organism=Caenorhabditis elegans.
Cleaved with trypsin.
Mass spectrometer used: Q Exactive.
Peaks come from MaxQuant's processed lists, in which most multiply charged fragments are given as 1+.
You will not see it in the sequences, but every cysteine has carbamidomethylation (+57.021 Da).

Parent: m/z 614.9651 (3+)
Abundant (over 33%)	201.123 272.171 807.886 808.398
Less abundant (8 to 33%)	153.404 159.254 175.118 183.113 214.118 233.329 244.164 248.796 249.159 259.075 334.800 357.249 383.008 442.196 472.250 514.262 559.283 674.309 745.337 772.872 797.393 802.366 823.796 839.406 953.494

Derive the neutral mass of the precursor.
1841.873 Da; that is (m/z − 1.00728) times 3.

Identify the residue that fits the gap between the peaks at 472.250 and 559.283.
The match is serine (S): gap 87.033, residue mass 87.032.

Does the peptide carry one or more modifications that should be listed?
Nope.

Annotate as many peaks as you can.
175.118 -> y1 | 201.123 -> a2 | 272.171 -> y2 | 472.250 -> y4 | 514.262 -> internal DELR | 559.283 -> y5 | 674.309 -> y6 | 802.366 -> y8 | 807.886 -> y15++

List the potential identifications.
EVADELRDIGADSAEPR
Assignment confidence: 99%
Close rivals: n/a

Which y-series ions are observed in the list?
y1, y2, y4, y5, y6, y8 and y15.

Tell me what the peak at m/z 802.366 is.
m/z 802.366 corresponds to y8, i.e. the last 8 residues (GADSAEPR), charge 1+.